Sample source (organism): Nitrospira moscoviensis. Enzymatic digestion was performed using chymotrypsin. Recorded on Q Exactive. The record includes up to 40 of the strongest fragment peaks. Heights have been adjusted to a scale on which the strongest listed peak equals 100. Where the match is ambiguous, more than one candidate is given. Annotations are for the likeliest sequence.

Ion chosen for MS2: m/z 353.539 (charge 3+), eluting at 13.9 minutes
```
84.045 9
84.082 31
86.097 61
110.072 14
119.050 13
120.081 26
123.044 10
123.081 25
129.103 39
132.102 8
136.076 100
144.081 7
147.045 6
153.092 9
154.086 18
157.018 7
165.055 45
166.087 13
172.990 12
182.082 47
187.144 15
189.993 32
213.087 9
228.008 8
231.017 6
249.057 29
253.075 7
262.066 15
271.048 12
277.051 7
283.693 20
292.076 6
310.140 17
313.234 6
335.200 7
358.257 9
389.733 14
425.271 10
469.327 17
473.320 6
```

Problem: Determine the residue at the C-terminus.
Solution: Y (tyrosine).

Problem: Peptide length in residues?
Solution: It contains 9 residues.

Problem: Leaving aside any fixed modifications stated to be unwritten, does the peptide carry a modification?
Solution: No.

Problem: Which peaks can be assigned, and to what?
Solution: y_1 at 182.082, b_4 at 469.327, b_5++ at 283.693, b_7++ at 389.733, a_3 at 313.234, PPD internal at 310.140, imm K-NH3 at 84.082, imm L/I at 86.097, imm Y at 136.076

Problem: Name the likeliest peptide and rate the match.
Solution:
- RAIKPPDVY (prob. 98%)